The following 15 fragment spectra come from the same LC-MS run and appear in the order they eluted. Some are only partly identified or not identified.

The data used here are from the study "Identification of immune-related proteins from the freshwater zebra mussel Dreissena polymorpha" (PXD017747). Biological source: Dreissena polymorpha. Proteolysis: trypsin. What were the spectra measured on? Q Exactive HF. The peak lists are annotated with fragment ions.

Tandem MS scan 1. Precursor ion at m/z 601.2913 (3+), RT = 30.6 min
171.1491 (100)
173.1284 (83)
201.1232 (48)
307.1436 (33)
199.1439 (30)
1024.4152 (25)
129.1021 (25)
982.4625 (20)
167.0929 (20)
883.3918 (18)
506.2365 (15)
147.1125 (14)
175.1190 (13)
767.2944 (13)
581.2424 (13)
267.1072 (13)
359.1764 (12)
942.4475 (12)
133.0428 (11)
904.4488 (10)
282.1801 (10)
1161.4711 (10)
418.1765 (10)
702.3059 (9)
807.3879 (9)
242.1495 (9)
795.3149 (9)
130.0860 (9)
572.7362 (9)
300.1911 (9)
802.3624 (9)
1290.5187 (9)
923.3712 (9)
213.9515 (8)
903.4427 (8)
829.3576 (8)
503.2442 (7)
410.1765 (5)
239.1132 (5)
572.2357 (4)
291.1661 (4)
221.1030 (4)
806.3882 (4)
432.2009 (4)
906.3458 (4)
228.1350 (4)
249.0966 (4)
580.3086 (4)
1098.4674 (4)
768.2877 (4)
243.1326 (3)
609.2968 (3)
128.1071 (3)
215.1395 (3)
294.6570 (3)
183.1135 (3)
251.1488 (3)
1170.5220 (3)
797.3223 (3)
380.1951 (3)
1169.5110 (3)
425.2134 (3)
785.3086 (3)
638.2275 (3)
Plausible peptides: no confident match

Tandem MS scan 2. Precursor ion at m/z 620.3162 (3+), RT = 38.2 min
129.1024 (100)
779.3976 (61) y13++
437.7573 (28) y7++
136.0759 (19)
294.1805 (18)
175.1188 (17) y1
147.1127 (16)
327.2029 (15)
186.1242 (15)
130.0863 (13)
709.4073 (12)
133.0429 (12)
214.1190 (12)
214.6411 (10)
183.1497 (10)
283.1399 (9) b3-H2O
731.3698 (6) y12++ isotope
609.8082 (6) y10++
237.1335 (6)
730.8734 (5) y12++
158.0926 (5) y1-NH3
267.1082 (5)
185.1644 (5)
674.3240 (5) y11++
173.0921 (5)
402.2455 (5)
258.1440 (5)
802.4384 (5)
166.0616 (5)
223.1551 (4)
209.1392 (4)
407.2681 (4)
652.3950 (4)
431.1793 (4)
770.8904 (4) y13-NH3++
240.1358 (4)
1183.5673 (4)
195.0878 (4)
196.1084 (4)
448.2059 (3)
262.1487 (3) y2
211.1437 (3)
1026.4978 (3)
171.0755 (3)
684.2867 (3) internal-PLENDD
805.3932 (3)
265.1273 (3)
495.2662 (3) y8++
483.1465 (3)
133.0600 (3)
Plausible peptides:
1. DGKPLENDDTRIEISR picked at isotope +1	very strong

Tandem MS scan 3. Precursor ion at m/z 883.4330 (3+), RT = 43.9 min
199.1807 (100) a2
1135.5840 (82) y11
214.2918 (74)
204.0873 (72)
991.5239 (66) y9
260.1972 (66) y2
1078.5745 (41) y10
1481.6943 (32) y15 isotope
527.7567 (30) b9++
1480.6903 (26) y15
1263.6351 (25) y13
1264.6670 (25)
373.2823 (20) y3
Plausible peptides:
1. LLKEM[Oxidation]GNHDLGC[Carbamidomethyl]GAGSGTTTEEILK picked at isotope +1	strong

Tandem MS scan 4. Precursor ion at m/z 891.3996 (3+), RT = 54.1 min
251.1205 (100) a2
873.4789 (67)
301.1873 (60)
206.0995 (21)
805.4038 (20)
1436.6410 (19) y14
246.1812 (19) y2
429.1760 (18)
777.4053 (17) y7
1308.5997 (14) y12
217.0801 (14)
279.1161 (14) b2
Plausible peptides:
1. MFTSEVQFGHAGAC[Carbamidomethyl]ANADTETAEVK picked at isotope +1	weak

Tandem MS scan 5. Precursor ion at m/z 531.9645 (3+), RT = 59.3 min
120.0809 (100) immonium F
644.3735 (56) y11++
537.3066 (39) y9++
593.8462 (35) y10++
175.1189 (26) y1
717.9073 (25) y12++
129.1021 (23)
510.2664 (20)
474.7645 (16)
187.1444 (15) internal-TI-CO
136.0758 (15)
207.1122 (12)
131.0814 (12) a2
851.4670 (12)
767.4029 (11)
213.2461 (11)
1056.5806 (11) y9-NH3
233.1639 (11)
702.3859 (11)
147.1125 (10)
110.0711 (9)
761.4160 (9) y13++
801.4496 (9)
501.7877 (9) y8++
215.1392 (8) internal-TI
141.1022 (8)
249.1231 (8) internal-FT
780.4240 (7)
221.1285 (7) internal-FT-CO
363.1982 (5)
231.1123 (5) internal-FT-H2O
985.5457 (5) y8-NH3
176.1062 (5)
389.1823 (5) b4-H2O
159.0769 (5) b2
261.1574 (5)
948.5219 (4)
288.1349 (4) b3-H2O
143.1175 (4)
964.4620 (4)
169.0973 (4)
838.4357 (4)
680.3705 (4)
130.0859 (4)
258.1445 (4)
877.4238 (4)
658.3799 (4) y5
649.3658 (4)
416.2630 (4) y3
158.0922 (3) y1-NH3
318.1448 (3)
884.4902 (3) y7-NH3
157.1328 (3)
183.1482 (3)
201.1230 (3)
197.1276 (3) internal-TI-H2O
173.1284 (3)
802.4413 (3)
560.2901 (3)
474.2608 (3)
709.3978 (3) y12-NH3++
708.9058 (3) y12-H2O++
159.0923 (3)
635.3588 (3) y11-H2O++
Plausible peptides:
1. ASFTIATSRLEQLR picked at isotope +1	very strong

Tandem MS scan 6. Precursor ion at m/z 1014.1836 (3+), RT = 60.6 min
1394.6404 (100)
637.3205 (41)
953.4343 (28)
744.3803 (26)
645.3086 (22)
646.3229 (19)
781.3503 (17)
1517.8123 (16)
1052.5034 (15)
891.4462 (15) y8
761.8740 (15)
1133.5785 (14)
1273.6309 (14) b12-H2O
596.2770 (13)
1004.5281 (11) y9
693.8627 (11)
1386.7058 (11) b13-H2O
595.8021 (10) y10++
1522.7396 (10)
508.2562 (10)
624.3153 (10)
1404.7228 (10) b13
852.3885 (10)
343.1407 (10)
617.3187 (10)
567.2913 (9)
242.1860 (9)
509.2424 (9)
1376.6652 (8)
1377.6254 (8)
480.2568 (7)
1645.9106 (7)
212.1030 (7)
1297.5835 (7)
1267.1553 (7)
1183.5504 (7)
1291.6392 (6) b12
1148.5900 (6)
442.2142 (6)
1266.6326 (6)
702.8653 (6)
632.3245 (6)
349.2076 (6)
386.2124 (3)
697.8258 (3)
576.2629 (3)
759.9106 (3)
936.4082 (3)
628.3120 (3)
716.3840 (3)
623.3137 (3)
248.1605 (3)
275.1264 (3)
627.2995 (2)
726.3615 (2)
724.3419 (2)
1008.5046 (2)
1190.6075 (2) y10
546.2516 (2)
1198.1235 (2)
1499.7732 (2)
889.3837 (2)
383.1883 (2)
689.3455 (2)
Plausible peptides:
1. C[Carbamidomethyl]ALVVSAAFC[Carbamidomethyl]VLIGPYQWLKGSTIDDR picked at isotope +1	weak
2. C[Carbamidomethyl]ALVVSAAFC[Carbamidomethyl]VLIGPYQ[Deamidated]WLKGSTIDDR	very weak

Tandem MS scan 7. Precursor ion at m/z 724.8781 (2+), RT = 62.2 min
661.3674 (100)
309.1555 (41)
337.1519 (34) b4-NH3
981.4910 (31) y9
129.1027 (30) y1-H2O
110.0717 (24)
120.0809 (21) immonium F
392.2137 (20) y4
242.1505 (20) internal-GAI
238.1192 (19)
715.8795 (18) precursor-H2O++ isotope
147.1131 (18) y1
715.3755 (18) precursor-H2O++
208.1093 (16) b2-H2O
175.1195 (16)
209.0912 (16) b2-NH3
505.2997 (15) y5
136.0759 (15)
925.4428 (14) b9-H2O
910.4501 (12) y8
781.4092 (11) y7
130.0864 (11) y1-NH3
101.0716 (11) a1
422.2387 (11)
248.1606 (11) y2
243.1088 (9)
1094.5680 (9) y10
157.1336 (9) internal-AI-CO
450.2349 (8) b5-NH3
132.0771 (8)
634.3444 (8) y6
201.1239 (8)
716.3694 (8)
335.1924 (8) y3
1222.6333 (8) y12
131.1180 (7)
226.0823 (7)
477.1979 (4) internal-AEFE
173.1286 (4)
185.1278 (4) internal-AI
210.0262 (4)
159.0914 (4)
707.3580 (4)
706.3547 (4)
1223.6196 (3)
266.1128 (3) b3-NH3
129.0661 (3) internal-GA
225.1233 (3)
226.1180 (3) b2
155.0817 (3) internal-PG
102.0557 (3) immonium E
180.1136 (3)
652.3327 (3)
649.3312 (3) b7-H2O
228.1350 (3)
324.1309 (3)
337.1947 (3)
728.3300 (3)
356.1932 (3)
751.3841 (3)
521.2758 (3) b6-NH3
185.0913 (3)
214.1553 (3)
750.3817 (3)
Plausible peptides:
1. QPGAIAEFEIGSTK picked at isotope +1	very strong

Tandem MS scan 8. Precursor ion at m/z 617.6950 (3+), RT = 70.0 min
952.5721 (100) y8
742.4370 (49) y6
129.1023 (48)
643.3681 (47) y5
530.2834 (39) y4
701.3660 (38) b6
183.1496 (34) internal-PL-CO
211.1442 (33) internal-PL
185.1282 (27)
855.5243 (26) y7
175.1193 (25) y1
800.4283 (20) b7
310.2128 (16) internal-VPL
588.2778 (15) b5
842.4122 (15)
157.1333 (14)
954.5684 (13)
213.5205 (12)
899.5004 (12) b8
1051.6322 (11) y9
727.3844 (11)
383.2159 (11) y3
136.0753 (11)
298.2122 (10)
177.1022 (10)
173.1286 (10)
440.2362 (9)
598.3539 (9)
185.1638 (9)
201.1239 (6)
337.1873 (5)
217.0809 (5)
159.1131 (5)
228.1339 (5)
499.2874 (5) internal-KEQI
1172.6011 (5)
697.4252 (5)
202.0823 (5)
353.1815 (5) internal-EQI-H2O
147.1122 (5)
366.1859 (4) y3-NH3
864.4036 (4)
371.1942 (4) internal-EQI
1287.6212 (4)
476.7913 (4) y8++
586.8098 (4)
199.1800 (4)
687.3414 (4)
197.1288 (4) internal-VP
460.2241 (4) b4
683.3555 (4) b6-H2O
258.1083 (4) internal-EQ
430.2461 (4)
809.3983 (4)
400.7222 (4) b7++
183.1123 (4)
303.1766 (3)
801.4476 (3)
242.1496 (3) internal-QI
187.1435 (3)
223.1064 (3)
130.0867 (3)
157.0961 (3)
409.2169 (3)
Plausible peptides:
1. AMKEQIVVPLVIFHAR	very strong

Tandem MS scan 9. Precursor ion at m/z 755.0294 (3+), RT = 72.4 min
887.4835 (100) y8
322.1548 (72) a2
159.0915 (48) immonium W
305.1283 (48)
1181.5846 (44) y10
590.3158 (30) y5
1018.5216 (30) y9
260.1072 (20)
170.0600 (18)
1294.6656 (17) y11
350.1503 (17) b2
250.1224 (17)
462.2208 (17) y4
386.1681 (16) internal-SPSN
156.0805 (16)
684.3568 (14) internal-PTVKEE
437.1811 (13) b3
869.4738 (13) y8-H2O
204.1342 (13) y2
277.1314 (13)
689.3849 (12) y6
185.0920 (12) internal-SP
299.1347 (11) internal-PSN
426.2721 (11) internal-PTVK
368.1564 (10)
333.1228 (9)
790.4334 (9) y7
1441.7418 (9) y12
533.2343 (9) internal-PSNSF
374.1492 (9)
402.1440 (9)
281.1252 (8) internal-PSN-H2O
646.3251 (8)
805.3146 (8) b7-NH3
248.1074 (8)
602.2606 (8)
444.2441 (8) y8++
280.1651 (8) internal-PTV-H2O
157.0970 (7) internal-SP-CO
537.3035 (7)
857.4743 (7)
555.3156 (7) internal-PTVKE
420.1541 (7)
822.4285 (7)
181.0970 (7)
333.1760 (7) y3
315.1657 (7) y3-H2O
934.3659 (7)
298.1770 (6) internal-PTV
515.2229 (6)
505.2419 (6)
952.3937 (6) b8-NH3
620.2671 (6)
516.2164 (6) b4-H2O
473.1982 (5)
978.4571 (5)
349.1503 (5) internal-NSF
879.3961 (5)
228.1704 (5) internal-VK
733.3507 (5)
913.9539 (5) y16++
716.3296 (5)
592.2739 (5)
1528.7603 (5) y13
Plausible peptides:
1. WYSPSNSFIYMPTVKEEGK	moderate

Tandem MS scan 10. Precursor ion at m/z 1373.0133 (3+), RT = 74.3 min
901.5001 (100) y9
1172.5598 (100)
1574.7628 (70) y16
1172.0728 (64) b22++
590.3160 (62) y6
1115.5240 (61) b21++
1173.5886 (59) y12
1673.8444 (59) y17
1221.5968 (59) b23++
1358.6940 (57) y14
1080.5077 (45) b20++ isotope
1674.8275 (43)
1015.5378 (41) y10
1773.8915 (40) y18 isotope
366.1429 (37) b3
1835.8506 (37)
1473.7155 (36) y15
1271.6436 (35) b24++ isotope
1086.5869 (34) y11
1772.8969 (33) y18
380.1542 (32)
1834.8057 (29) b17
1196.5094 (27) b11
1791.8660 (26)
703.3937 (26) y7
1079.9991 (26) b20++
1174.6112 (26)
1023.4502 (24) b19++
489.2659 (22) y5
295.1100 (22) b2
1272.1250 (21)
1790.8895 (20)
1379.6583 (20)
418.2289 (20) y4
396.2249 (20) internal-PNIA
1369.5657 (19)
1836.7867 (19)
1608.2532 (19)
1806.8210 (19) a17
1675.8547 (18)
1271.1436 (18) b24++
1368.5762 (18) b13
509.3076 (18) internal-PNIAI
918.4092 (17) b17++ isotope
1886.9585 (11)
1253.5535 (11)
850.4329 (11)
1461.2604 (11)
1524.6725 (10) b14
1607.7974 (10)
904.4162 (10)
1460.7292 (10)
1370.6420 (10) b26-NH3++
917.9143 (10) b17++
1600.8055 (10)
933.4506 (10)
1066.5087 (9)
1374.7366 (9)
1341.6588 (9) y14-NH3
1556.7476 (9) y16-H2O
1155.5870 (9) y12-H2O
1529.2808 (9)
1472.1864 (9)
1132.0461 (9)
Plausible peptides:
1. YMATDSFTAAHGDRPNVPNIAIVVTDGQSANPTLTAAEAK picked at isotope +2	very strong

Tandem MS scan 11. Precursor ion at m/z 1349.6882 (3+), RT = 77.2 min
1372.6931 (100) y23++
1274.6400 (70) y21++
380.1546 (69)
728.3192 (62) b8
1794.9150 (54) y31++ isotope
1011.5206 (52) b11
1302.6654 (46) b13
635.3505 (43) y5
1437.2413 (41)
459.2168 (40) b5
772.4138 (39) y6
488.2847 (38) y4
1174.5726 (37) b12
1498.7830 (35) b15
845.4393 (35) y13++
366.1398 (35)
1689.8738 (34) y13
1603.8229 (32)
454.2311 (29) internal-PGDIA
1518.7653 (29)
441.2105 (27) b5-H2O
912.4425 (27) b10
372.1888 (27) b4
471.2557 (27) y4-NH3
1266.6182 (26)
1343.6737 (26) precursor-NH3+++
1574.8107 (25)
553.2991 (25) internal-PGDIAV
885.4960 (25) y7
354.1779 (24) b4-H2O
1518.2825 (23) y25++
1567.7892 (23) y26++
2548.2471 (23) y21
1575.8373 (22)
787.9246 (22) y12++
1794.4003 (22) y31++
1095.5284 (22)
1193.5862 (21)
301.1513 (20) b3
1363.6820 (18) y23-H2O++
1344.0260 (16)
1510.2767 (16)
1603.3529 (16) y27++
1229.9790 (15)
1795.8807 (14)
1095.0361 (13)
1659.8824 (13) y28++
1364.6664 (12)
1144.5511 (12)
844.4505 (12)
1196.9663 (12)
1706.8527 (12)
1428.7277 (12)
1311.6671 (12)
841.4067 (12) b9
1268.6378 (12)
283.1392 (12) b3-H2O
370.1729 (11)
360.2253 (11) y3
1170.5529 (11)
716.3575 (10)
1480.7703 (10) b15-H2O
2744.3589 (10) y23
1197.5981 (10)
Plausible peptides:
1. DKGASPGDIAVYKPVPNSQGFLDDLQRYELHFQVNK picked at isotope +1	strong

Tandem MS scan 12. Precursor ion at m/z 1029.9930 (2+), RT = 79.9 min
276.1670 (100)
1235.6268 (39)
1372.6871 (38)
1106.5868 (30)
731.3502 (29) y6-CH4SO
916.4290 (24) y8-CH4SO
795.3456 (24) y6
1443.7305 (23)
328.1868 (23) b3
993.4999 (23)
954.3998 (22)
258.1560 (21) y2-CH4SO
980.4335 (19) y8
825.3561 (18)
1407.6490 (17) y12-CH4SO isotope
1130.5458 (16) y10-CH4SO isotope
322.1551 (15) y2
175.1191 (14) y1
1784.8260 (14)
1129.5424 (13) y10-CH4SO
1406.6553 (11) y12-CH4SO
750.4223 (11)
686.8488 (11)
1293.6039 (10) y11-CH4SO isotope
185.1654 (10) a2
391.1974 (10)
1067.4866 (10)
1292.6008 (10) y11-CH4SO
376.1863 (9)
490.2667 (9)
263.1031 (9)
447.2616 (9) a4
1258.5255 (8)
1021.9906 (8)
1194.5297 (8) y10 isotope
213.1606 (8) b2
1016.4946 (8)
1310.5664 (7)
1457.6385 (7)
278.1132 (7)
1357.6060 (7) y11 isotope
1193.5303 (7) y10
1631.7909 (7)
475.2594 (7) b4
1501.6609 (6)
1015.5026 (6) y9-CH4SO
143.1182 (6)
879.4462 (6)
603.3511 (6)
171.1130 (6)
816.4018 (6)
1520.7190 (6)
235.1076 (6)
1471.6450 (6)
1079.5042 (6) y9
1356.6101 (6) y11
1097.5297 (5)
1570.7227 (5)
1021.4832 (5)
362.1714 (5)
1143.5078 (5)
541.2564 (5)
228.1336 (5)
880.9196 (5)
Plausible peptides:
1. LVDFLNYNVGQPNFDM[Oxidation]R picked at isotope +1	strong
2. LVDFLN[Deamidated]YNVGQPNFDM[Oxidation]R	very weak
3. LVDFLNYN[Deamidated]VGQPNFDM[Oxidation]R	very weak

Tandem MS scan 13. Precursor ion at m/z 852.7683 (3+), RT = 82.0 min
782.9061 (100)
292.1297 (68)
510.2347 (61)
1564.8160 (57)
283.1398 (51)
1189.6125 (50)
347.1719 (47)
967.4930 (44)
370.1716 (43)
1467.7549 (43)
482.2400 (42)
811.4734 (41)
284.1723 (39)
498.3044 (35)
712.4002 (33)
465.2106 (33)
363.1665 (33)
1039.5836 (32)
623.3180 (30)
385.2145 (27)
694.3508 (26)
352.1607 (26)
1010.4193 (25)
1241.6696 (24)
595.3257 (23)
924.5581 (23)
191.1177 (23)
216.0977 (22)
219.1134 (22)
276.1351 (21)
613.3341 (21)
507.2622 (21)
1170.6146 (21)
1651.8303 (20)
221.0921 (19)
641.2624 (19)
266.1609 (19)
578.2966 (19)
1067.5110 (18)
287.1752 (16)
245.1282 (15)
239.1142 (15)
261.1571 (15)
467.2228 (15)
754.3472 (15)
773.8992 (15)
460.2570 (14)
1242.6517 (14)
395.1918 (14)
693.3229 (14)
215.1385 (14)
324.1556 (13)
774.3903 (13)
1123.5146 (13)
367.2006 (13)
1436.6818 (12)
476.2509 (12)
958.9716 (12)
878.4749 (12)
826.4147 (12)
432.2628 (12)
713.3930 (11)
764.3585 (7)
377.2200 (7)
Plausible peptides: no reliable match

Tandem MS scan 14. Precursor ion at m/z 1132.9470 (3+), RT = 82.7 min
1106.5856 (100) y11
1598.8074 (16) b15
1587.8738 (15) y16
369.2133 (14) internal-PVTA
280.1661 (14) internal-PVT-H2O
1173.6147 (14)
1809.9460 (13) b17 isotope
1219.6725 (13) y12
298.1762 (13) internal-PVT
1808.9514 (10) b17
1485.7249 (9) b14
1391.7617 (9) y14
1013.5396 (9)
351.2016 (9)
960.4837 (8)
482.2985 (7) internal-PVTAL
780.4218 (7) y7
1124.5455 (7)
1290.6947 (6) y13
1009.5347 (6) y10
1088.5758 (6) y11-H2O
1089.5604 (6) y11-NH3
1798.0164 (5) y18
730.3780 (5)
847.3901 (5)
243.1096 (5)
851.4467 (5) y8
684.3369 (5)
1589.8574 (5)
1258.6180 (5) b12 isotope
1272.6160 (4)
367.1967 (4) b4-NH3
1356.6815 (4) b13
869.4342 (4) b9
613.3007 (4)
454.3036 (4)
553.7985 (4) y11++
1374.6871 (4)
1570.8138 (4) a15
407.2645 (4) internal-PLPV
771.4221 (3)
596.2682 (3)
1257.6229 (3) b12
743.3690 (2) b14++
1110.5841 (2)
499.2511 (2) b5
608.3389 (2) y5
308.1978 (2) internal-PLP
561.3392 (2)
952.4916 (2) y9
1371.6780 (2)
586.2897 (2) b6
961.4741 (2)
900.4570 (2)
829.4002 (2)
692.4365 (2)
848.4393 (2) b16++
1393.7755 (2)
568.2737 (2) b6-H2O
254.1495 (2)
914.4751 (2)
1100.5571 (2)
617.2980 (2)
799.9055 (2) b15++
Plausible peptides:
1. LNVGDSPSVKMEVELPLPVTALPGTATANAYIK picked at isotope +1	very strong

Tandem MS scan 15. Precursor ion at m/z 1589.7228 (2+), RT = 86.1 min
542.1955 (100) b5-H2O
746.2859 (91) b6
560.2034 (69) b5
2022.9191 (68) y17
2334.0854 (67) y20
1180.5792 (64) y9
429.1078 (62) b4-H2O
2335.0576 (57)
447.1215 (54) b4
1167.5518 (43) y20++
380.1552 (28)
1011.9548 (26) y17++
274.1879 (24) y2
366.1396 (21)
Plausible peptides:
1. C[Pyro-carbamidomethyl]TDSLWVPTLPNC[Carbamidomethyl]DAAVDC[Carbamidomethyl]KIENFDVR	very weak